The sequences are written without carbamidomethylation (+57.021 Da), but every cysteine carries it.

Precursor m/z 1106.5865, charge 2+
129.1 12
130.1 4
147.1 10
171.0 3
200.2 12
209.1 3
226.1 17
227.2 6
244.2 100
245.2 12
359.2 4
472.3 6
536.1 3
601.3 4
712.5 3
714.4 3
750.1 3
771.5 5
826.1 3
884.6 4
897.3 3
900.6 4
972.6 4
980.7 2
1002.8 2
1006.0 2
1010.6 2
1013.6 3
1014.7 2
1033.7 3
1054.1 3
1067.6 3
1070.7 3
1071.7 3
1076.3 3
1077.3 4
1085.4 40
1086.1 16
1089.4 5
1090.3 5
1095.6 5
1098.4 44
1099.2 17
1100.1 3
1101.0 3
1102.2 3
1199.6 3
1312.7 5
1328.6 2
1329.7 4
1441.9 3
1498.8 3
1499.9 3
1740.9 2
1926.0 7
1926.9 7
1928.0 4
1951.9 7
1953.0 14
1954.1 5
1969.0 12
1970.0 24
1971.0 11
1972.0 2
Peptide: [Carbamyl]-RPFTQNLGLEELGIELDPK
Confidence: 0.80
Next best: none
Assigned peaks: 129.1 y1-H2O | 147.1 y1 | 200.2 b1 | 226.1 y2-H2O | 244.2 y2 | 359.2 y3 | 472.3 y4 | 601.3 y5 | 714.4 y6 | 771.5 y7 | 884.6 y8 | 900.6 b7 | 1013.6 y9 | 1014.7 y9 13C | 1070.7 b9 | 1098.4 precursor-NH3²⁺ | 1199.6 b10 | 1312.7 y12 | 1328.6 b11 | 1498.8 b13 | 1499.9 b13 13C | 1740.9 b15 | 1951.9 b17-NH3 | 1969.0 b17

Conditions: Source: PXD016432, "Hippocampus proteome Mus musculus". organism=Mus musculus. Proteins were digested with trypsin. Instrument: Orbitrap Fusion ETD, HCD. Fragment masses are of low resolution, good to about 0.5 m/z.